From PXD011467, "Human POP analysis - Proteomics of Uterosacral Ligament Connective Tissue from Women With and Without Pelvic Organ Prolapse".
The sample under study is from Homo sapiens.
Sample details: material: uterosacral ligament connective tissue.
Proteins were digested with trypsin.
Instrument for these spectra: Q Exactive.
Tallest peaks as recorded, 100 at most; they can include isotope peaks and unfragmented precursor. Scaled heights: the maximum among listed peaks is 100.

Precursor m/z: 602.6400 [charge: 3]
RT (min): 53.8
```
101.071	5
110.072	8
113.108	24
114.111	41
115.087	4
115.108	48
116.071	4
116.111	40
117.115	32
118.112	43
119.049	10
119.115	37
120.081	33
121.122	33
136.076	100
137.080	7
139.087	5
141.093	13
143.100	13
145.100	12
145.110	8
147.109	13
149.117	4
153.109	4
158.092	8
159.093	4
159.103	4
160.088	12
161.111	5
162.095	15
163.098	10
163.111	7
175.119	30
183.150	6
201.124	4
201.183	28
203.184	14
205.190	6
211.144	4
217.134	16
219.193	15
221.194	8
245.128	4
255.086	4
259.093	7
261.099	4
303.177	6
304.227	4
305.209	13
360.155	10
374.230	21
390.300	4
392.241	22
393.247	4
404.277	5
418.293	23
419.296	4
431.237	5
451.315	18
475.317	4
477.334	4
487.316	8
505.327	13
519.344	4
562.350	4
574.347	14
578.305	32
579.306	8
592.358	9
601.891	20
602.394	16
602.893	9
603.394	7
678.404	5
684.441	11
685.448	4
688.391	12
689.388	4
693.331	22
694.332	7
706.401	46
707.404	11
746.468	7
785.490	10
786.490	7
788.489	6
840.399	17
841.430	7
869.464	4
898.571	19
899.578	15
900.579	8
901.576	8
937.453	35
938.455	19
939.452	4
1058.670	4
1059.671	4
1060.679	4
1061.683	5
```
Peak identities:
* 175.119 = y1
* 303.177 = y3
* 431.237 = y4
* 578.305 = y5
* 693.331 = y6
* 840.399 = y7
* 937.453 = y8
* 392.241 = b1
* 505.327 = b2
* 592.358 = b3
* 706.401 = b4
* 869.464 = b5
* 158.092 = y1-NH3
* 487.316 = b2-H2O
* 574.347 = b3-H2O
* 688.391 = b4-H2O
* 477.334 = a2
* 678.404 = a4
* 201.124 = internal-LS
* 217.134 = internal-PF-CO
* 245.128 = internal-PF
* 360.155 = internal-PFD
* 101.071 = imm Q
* 136.076 = imm Y
* 113.108 = reporter ion
* 114.111 = reporter ion
* 115.108 = reporter ion
* 116.111 = reporter ion
* 117.115 = reporter ion
* 118.112 = reporter ion
* 119.115 = reporter ion
* 121.122 = reporter ion
* 137.080 = imm Y iso1
* 393.247 = b1 iso1
* 579.306 = y5 iso1
* 694.332 = y6 iso1
* 707.404 = b4 iso1
* 938.455 = y8 iso1
* 939.452 = y8 iso2
Hits:
  (+304.21)-SLSNYPFDFQGAR	99%
Formula: C75[13C]7H120N21[15N]O24 | Calculated mass: 1804.9051 Da | Precursor error: -3.8 ppm | Bond coverage: 11 of 12 | Protein: Ectonucleoside triphosphate diphosphohydrolase 1 (ENTPD1, P49961) | Taxon: Homo sapiens | Order not shown by the fragments: G11-A12